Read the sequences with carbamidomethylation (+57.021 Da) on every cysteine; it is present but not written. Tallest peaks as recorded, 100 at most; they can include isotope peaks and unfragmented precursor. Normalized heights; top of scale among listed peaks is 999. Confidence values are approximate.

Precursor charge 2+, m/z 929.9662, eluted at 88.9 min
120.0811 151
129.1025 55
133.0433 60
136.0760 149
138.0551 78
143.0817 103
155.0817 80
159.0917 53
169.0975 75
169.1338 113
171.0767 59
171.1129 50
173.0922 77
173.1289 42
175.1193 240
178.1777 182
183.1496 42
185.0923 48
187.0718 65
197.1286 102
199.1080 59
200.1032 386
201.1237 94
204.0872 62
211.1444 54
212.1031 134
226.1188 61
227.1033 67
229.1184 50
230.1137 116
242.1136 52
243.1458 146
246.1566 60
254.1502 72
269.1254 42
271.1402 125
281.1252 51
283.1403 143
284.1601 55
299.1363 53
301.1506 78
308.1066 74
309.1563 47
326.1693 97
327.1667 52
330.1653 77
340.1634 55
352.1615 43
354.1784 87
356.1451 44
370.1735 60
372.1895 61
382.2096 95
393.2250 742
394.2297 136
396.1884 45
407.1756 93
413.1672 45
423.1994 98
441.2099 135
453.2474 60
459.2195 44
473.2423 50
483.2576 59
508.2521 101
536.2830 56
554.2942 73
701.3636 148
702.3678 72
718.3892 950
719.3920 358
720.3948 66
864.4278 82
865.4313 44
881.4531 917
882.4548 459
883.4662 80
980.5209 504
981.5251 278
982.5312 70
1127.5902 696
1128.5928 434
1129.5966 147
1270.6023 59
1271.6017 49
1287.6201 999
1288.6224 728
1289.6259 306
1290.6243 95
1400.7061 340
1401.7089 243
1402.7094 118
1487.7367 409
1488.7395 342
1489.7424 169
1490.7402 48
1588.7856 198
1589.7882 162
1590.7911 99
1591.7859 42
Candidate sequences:
1. AAGATSLCFVYPLDFAR: 99%
Molecular formula: C85H127N21O24S
Specificity: one end was not made by the enzyme
Peak identities:
1287.62,y10
718.39,y6
881.45,y7
393.23,y3
1288.62,y10 M+1
1127.59,y9
980.52,y8
882.45,y7 M+1
1128.59,y9 M+1
1487.74,y12
200.10,b3
719.39,y6 M+1
1488.74,y12 M+1
1400.71,y11
1289.63,y10 M+2
981.53,y8 M+1
1401.71,y11 M+1
175.12,y1
1588.79,y13
1489.74,y12 M+2
1589.79,y13 M+1
120.08,immonium F
136.08,immonium Y
701.36,y6-NH3
1129.60,y9 M+2
243.15,a4
394.23,y3 M+1
441.21,b6-H2O
212.10,internal GAT-H2O
271.14,b4
1402.71,y11 M+2
230.11,internal GAT
143.08,b2
508.25,y4
1590.79,y13 M+2
326.17,internal PLD
1290.62,y10 M+3
201.12,internal SL
407.18,internal CFV
354.18,b5-H2O
864.43,y7-NH3
883.47,y7 M+2
155.08,internal AT-H2O
301.15,internal AGAT
173.09,internal AT
308.11,internal CF
554.29,b7-H2O
702.37,y6-NH3 M+1
982.53,y8 M+2
720.39,y6 M+2
372.19,b5
246.16,y2
133.04,immonium C(cam)
1270.60,y10-NH3
211.14,internal PL
229.12,internal LD
473.24,internal PLDF
1271.60,y10-NH3 M+1
1490.74,y12 M+3
459.22,b6
865.43,y7-NH3 M+1
183.15,internal PL-CO
173.13,internal SL-CO
1591.79,y13 M+3

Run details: Sample details: organism: Mus musculus; material: brain; treatment: sialidase. Digestion enzyme: trypsin. Fragmentation was carried out by HCD, with Orbitrap Fusion Lumos as the instrument.